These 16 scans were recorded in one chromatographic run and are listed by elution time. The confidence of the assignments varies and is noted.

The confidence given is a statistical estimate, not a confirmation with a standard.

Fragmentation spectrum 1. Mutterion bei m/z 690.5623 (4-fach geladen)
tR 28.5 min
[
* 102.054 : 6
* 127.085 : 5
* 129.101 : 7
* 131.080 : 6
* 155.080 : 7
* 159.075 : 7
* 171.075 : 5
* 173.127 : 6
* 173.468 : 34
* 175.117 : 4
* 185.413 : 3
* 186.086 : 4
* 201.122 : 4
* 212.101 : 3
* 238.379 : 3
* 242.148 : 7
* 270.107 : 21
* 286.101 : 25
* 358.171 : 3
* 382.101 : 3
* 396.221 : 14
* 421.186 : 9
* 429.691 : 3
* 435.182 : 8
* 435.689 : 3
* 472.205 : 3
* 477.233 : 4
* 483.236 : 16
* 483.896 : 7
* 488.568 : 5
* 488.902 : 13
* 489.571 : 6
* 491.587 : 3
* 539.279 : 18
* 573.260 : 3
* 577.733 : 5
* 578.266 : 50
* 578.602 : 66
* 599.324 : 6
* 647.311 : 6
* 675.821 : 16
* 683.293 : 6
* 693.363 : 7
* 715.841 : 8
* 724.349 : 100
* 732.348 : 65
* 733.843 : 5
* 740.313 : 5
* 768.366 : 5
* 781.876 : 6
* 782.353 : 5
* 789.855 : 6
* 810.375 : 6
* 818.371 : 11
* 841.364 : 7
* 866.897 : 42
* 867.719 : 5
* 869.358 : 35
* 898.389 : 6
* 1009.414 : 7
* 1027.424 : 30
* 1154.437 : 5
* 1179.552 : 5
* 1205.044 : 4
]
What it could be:
- GTP(ox)GPKGDDGEPGDP(ox)GTDNNRP(ox)GPPGPR	10%
- GTP(ox)GPKGDDGEPGDP(ox)GTDNNRPGPP(ox)GPR	10%
- GTP(ox)GPKGDDGEP(ox)GDPGTDNNRP(ox)GPPGPR	5%
- GTP(ox)GPKGDDGEP(ox)GDPGTDNNRPGPP(ox)GPR	5%
The fragments leave the site open.
What each peak is (top candidate):
ion	m/z
immonium E	102.05
a2	131.08
b2	159.08
y1	175.12
internal-PGD	270.11
internal-GDP(ox)	286.10
internal-P(ox)GPK	396.22
b9++	421.19
y14+++	488.57
y10++	539.28
y17+++	578.27
y17+++ iso1	578.60
y12++	647.31
y13++	675.82
y7	693.36
y14++	732.35
y15++	789.86
y16++	818.37
b9	841.36
y17++	866.90
y26+++	867.72
b10	898.39
b11-H2O	1009.41
b11	1027.42

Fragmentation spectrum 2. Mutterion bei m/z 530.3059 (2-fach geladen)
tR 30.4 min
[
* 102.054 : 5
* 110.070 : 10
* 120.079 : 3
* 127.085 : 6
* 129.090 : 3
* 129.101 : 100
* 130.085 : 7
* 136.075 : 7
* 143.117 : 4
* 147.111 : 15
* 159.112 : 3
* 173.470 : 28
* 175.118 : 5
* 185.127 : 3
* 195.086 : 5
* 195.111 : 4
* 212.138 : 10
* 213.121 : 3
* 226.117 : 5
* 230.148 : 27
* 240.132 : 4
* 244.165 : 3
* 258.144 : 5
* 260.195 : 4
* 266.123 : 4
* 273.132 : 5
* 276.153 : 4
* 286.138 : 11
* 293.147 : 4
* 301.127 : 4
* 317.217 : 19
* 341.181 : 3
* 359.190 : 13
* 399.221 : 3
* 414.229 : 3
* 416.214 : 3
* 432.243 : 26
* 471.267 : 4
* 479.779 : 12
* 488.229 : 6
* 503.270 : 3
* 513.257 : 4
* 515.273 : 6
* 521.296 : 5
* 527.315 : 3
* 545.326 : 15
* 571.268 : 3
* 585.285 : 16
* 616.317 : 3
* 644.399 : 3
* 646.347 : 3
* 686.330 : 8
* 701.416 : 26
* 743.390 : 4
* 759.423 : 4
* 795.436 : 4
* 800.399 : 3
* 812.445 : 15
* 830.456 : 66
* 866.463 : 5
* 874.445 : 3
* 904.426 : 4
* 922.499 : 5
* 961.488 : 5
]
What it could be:
- TKEGVLN(deam)GIK	99%
Formula: C46H82N12O16
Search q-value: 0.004
Residues the ladder does not order: none
What each peak is:
ion	m/z
immonium E	102.05
y1-H2O	129.10
y1-NH3	130.09
y1	147.11
b2-H2O	212.14
b2-NH3	213.12
b2	230.15
b5++	258.14
y2	260.20
internal-EGV	286.14
y3	317.22
b3-H2O	341.18
b3	359.19
internal-EGVL	399.22
y4-H2O	414.23
b4	416.21
y4	432.24
y9-NH3++	471.27
y9++	479.78
parent-H2O++	521.30
y5	545.33
y6	644.40
y7	701.42
b7	743.39
y8-H2O	812.45
y8	830.46

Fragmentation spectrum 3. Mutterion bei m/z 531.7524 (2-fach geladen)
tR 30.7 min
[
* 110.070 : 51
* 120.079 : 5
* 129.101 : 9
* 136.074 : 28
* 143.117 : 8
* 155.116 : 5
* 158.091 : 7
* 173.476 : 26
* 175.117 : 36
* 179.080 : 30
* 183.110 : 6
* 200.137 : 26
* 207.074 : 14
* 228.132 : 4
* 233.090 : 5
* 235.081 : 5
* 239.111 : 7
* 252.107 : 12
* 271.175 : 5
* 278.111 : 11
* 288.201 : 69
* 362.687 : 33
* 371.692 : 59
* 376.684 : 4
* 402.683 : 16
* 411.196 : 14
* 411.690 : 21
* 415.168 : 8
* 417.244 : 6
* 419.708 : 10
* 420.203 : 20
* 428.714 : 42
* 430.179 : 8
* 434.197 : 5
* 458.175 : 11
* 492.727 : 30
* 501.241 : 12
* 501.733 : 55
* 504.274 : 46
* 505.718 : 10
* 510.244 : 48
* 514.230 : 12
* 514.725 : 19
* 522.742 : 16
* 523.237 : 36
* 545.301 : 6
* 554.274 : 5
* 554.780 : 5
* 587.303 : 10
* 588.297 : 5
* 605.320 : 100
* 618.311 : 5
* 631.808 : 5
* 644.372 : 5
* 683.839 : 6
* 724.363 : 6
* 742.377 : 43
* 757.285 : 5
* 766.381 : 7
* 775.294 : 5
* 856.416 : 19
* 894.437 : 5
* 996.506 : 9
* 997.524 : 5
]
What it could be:
- (carb)-YNHTSEIR	90%
Formula: C44H67N15O16
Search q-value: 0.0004
Residues the ladder does not order: none
What each peak is:
ion	m/z
immonium H	110.07
immonium Y	136.07
y1-NH3	158.09
y1	175.12
a1	179.08
b1	207.07
internal-HT	239.11
internal-NH	252.11
y2-NH3	271.18
y2	288.20
y6-H2O++	362.69
y6++	371.69
y3	417.24
y7-H2O++	419.71
y7-NH3++	420.20
y7++	428.71
a3	430.18
b3	458.18
y4	504.27
parent-H2O++	522.74
parent-NH3++	523.24
y5-NH3	588.30
y5	605.32
y6-H2O	724.36
y6	742.38
b6-H2O	757.29
b6	775.29
y7	856.42

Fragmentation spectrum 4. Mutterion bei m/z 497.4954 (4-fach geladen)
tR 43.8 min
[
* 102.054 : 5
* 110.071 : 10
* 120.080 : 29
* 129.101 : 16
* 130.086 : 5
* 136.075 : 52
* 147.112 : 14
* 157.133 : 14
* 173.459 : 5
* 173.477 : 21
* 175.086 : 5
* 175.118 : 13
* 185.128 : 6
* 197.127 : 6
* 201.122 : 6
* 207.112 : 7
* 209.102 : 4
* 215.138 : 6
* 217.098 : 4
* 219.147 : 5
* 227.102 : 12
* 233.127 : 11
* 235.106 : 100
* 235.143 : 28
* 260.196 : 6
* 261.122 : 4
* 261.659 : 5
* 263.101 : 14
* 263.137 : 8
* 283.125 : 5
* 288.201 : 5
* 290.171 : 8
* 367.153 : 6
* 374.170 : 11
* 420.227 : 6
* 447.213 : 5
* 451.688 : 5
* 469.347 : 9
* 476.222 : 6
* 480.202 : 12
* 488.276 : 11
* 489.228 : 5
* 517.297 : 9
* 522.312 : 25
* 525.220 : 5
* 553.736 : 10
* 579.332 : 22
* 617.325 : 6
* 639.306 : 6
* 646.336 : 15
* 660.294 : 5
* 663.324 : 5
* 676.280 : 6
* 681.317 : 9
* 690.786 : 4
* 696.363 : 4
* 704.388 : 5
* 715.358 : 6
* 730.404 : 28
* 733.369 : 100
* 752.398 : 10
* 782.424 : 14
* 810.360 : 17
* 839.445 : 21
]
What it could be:
- AHSHDQPEFVPYPH(cam)LR	70%
What each peak is:
ion	m/z
immonium E	102.05
immonium H	110.07
immonium F	120.08
immonium Y	136.08
y1	175.12
b2	209.10
b4++	217.10
y2	288.20
y4++	290.17
internal-PEF	374.17
y6++	420.23
b8++	451.69
b9++	525.22
y4	579.33
y15+++	639.31
b6	676.28
y6	839.45

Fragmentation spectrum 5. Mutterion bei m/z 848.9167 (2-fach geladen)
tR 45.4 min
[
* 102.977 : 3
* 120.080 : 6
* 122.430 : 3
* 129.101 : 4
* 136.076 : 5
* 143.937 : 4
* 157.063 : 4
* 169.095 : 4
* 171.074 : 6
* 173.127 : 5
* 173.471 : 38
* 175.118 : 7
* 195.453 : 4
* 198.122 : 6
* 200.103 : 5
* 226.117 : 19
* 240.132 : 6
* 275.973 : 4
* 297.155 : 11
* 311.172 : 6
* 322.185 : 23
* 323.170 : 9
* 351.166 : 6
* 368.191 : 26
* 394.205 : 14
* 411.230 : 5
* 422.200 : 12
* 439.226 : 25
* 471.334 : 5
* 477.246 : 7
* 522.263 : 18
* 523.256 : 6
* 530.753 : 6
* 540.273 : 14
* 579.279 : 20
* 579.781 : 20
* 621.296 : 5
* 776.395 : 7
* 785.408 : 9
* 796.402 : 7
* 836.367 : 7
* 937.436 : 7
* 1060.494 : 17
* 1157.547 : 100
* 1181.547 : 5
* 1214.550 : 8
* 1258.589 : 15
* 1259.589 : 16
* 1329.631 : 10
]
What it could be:
- (cam)-APAAATPPPSSAPSDFR	60%
What each peak is:
ion	m/z
immonium F	120.08
internal-PA	169.10
y1	175.12
a2	198.12
b2	226.12
internal-PAA	240.13
b3	297.16
y2	322.19
b4	368.19
a5	411.23
b5	439.23
b6-H2O	522.26
y10++	530.75
b6	540.27
y11++	579.28
y11++ iso1	579.78
y5	621.30
y10	1060.49
y11	1157.55
y12	1258.59
y12 iso1	1259.59
y13	1329.63

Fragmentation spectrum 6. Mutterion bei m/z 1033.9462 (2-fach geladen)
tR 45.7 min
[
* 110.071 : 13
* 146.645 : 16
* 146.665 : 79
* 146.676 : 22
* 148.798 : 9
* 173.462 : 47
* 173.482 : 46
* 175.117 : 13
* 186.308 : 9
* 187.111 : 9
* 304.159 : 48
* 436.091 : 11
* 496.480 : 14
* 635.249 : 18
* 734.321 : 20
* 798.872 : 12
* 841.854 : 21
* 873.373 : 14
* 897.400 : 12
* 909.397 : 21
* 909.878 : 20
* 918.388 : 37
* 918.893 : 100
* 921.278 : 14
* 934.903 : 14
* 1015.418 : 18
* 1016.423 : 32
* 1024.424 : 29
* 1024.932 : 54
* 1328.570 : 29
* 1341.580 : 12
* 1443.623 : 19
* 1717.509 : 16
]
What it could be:
- ETPGHTDGC(cam)LTYVTDDER as its M+1 isotope	90%
Formula: C84H128N24O35S
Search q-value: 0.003
Residues the ladder does not order: E1-T2, P3-D7, G8-Y12, V13-D16
What each peak is:
ion	m/z
immonium H	110.07
y1	175.12
y2	304.16
y6	734.32
y16-NH3++	909.88
y16++	918.39
y16++ iso1	918.89
parent-H2O++	1024.42
parent-NH3++	1024.93
y11	1328.57

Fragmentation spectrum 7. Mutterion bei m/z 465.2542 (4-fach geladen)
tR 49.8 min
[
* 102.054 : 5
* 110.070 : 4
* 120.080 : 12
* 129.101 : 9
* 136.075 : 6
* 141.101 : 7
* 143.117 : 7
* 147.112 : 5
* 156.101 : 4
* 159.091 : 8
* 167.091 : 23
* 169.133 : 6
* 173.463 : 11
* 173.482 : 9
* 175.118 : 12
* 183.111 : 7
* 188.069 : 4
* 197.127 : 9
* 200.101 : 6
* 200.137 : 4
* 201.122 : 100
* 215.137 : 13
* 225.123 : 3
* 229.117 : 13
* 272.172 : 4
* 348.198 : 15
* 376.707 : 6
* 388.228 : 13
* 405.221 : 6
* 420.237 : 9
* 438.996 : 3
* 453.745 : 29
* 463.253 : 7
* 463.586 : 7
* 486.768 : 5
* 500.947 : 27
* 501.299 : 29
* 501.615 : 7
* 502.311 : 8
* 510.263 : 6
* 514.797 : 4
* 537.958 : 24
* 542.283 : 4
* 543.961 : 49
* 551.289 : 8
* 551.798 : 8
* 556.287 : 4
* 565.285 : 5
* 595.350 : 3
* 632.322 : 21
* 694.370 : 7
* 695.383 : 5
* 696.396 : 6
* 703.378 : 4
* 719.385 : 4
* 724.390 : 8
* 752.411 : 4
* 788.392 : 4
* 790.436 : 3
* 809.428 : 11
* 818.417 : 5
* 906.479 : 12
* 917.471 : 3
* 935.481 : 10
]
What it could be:
- DLEIERPVPGGH(cam)INVR	75%
What each peak is:
ion	m/z
immonium E	102.05
immonium H	110.07
internal-PV-CO	169.13
y1	175.12
internal-PV	197.13
a2	201.12
b2	229.12
y5++	348.20
y6++	376.71
y3	388.23
y7++	405.22
y11+++	420.24
y8++	453.75
y12+++	463.25
y12+++ iso1	463.59
y13+++	500.95
y14+++	543.96
y10++	551.80
y12++	694.37
y5	695.38
y6	752.41
y7	809.43
y8	906.48
b8-NH3	935.48

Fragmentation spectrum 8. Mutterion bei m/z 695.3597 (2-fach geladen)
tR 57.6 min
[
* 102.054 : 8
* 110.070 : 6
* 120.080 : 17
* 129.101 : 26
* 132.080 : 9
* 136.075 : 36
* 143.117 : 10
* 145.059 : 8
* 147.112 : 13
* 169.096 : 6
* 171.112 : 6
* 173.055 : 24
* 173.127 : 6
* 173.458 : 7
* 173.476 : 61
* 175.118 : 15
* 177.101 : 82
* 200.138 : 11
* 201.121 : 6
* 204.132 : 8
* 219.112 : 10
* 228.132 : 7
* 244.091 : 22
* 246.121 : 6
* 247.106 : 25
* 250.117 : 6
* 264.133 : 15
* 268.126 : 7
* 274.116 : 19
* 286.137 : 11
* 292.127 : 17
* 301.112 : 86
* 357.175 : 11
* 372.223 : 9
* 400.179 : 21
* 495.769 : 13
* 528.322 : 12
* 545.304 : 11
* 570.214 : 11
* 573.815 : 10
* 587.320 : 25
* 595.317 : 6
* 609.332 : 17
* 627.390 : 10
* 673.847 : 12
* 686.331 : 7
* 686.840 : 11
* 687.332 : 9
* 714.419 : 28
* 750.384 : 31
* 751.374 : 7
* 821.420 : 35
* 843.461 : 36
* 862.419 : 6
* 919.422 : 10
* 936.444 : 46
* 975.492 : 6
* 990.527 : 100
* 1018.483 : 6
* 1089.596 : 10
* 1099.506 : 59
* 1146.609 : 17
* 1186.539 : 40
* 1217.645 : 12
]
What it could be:
- (carb)-EAGVFESVRPAGK	90%
Formula: C60H96N18O20
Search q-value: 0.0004
Residues the ladder does not order: P10-A11
What each peak is:
ion	m/z
immonium E	102.05
immonium F	120.08
y1-H2O	129.10
a1	145.06
y1	147.11
internal-PA	169.10
b1	173.06
y2	204.13
internal-AGV	228.13
b2	244.09
b3	301.11
y4	372.22
b4	400.18
y9++	495.77
y5	528.32
y10++	545.30
y11++	573.82
y12++	609.33
y6	627.39
parent-NH3++	686.84
y7	714.42
y8	843.46
y9	990.53
b9	1018.48
y10	1089.60
y11	1146.61
y12	1217.65

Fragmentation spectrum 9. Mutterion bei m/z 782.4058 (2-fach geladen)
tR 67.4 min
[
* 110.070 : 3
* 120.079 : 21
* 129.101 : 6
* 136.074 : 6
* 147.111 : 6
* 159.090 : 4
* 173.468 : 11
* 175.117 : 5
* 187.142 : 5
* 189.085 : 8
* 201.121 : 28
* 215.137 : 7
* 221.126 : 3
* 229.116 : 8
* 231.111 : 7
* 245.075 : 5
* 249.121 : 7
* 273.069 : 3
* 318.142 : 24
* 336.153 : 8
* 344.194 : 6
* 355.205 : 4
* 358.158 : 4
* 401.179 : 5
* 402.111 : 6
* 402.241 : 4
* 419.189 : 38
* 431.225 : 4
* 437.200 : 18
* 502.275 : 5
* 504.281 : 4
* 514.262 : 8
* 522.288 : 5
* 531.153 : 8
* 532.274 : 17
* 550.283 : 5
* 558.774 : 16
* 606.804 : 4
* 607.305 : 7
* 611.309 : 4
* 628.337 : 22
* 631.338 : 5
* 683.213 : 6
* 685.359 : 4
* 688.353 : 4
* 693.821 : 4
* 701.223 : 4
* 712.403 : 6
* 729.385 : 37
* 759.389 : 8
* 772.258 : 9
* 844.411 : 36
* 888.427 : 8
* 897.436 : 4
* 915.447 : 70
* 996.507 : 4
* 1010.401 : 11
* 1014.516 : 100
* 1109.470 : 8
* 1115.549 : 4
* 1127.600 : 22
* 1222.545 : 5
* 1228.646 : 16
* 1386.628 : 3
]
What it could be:
- TSFTLVADTPENLR	75%
What each peak is:
ion	m/z
immonium F	120.08
y1	175.12
internal-TL-CO	187.14
b2	189.09
internal-TL	215.14
internal-FT-CO	221.13
internal-FT-H2O	231.11
internal-FT	249.12
b3-H2O	318.14
b3	336.15
y3	402.24
b4-H2O	419.19
b4	437.20
y4-NH3	514.26
a5	522.29
b5-H2O	532.27
b5	550.28
y5-NH3	611.31
y5	628.34
b6-H2O	631.34
y6	729.39
y7	844.41
y8-H2O	897.44
y8	915.45
y9-H2O	996.51
y9	1014.52
y10	1127.60
y11	1228.65

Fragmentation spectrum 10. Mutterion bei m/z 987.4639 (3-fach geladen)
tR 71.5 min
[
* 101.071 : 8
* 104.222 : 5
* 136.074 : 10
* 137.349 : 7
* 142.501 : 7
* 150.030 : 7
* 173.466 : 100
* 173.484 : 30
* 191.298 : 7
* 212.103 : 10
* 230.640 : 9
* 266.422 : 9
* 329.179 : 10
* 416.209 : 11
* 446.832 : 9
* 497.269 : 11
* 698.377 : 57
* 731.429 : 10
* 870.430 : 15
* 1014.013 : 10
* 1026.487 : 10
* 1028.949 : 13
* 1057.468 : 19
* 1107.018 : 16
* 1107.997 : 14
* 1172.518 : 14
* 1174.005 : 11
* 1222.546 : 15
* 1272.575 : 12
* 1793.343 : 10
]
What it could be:
- TSVQTVMVGNSVEFEC(cam)HAIGDPEPTVR as its M+1 isotope	40%
- TSVQ(deam)TVMVGNSVEFEC(cam)HAIGDPEPTVR	20%
A deamidated peptide is hard to tell from a heavier isotope of the unmodified one.
What each peak is (top candidate):
ion	m/z
immonium Q	101.07
internal-VQT	329.18
b4	416.21
y6	698.38
y8	870.43
y18++	1028.95
y19++	1057.47
y20++	1107.02
y21++	1172.52
y23++	1272.58

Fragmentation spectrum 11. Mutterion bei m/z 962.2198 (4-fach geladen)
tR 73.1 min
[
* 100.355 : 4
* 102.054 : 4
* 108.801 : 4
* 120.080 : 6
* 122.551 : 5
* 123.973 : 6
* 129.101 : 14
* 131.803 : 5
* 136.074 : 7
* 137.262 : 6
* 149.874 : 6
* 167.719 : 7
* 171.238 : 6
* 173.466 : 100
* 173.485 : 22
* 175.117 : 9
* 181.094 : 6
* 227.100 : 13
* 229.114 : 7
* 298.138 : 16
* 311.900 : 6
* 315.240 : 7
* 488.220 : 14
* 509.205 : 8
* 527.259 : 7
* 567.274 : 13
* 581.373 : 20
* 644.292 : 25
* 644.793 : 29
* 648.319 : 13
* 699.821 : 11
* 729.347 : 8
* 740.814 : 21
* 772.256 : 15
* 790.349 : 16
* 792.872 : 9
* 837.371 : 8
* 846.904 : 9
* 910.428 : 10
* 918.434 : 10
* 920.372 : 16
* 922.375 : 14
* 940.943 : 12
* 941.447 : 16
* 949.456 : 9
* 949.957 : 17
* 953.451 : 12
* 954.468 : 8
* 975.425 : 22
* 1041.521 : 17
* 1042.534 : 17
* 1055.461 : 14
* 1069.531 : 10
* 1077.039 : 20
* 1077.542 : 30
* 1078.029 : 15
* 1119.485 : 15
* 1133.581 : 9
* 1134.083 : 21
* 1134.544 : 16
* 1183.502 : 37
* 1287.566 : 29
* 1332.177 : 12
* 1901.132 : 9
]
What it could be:
- ANIHMVEDGSEPEAVLAALGQKPSIPAGSPDDEKTDR as its M+1 isotope	75%
- ANIHMVEDGSEPEAVLAALGQ(deam)KPSIPAGSPDDEKTDR	5%
A deamidated peptide is hard to tell from a heavier isotope of the unmodified one.
What each peak is (top candidate):
ion	m/z
immonium E	102.05
y1	175.12
internal-PEA	298.14
y8++	488.22
b5	567.27
y12++	644.29
y12++ iso1	644.79
y5	648.32
b14++	740.81
b15++	790.35
y15++	792.87
b16++	846.90
y18-NH3++	940.94
y18-NH3++ iso1	941.45
y18++	949.46
y18++ iso1	949.96
y8	975.43
y20++	1041.52
y21++	1077.04
y21++ iso1	1077.54
y10	1119.49
y22++	1133.58
y22++ iso1	1134.08
b11	1183.50
y12	1287.57

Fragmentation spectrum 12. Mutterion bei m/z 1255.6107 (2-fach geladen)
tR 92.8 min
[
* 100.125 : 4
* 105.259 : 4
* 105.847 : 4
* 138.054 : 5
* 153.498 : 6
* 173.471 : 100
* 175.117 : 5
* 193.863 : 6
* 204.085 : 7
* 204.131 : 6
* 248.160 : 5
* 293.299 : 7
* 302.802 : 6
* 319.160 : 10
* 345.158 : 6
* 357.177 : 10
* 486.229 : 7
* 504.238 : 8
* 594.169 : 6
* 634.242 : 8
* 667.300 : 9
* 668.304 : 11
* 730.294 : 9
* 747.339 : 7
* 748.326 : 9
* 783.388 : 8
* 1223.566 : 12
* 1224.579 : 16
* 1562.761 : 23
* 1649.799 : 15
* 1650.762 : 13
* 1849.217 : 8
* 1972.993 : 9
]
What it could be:
- IDQENFLSPEISGGIELYNADGK as its M+1 isotope	90%
Formula: C110H169N27O40
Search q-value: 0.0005
Residues the ladder does not order: I1-Q3, E4-F6, P9-I11, S12-L17, N19-A20, G22-K23
What each peak is:
ion	m/z
y2	204.13
y3	319.16
b3	357.18
y5-H2O	486.23
y5	504.24
y6	667.30
y6 iso1	668.30
b6-NH3	730.29
b6	747.34
y12	1223.57
y12 iso1	1224.58
y15	1562.76
y16	1649.80

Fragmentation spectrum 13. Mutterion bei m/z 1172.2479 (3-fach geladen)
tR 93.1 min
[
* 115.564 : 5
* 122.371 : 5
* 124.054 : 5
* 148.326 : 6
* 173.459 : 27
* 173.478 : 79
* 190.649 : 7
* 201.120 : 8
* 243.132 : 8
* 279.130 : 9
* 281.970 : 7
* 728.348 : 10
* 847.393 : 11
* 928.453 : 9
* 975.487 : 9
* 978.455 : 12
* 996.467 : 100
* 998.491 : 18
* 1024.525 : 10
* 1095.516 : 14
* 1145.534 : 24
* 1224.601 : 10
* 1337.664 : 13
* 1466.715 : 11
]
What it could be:
- EVTSASVSLTPDKNYQDLVEIEVPGNAFSFEK as its M+1 isotope	55%
What each peak is:
ion	m/z
a2	201.12
internal-EI	243.13
y6	728.35
b10	975.49
y9-H2O	978.46
y9	996.47
b19++	1024.53
y11	1224.60
y12	1337.66
y13	1466.72

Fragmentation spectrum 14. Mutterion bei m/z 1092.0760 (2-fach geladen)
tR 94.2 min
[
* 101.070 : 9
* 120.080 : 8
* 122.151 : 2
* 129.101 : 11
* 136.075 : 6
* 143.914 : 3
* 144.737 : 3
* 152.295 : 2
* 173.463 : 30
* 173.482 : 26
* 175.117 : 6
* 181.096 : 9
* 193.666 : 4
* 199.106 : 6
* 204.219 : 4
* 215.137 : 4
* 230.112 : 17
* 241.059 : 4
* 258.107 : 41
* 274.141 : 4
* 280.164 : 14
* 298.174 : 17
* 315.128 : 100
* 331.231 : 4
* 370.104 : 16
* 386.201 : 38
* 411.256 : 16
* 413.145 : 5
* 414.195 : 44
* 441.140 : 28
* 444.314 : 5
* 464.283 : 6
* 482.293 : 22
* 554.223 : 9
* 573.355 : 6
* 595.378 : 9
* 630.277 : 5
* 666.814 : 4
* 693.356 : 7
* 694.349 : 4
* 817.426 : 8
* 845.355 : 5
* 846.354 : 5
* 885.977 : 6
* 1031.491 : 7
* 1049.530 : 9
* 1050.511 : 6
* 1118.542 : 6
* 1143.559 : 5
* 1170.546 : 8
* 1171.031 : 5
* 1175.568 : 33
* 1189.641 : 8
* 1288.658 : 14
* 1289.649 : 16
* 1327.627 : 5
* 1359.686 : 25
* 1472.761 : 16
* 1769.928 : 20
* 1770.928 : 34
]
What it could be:
- (cam)-AEGVPTVIAIGSDVDEEILAK	70%
What each peak is:
ion	m/z
a1	101.07
y1-H2O	129.10
internal-PT-H2O	181.10
internal-PT	199.11
a2	230.11
b2	258.11
internal-VPT-H2O	280.16
internal-VPT	298.17
b3	315.13
y3	331.23
a4	386.20
internal-PTVI	411.26
b4	414.20
y4	444.31
internal-PTVIA	482.29
y5	573.36
internal-PTVIAI	595.38
b7-H2O	693.36
y7	817.43
y10	1118.54
y11	1175.57
y12	1288.66
y13	1359.69
y14	1472.76
y17	1769.93
y17 iso1	1770.93

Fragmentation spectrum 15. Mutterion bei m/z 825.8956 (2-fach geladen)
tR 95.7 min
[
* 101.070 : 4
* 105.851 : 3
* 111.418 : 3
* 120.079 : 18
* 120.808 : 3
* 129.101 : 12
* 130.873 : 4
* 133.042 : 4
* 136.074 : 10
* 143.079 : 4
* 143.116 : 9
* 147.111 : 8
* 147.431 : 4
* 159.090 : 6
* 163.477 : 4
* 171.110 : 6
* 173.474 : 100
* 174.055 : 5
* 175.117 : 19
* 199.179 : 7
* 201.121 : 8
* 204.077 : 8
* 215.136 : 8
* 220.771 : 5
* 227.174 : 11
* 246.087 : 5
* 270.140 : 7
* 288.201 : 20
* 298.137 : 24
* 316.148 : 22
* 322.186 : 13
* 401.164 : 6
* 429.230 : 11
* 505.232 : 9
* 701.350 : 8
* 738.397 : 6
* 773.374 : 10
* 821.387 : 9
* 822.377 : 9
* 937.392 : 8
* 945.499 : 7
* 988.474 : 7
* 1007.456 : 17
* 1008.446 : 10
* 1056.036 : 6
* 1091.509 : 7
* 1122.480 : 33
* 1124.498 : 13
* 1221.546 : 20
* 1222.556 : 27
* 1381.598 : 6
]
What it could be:
- DSLLVDGEWTMDIR as its M+1 isotope	99%
Formula: C71H112N18O25S
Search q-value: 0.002
Residues the ladder does not order: D1-L3, G7-E8, W9-D12
What each peak is:
ion	m/z
immonium W	159.09
y1	175.12
y2	288.20
b3-H2O	298.14
b3	316.15
internal-VDGE	401.16
b4	429.23
y6	821.39
y8	1007.46
y9	1122.48
y10	1221.55
y10 iso1	1222.56

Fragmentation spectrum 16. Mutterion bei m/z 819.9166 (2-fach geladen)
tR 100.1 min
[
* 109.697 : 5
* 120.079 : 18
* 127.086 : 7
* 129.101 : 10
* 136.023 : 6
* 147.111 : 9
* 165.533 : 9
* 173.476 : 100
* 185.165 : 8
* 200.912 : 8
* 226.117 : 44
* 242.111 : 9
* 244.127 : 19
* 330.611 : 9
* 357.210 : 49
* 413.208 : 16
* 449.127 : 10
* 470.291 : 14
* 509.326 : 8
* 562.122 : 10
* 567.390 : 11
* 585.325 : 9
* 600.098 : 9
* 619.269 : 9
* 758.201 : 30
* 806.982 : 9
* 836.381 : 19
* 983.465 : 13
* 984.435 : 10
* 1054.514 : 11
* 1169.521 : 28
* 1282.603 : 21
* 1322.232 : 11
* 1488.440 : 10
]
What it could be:
- (carb)-TVILDAFSSASEEVK	40%
What each peak is:
ion	m/z
immonium F	120.08
y1-H2O	129.10
y1	147.11
b2-H2O	226.12
b2	244.13
b3	357.21
b4	470.29
y9	983.47
y11	1169.52
y12	1282.60

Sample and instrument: The sample derives from Labeo rohita. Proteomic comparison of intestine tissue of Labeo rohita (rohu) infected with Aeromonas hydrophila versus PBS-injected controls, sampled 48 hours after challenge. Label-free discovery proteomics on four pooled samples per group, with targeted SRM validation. Proteolytic enzyme: trypsin. Spectra were recorded on Orbitrap Fusion using HCD fragmentation.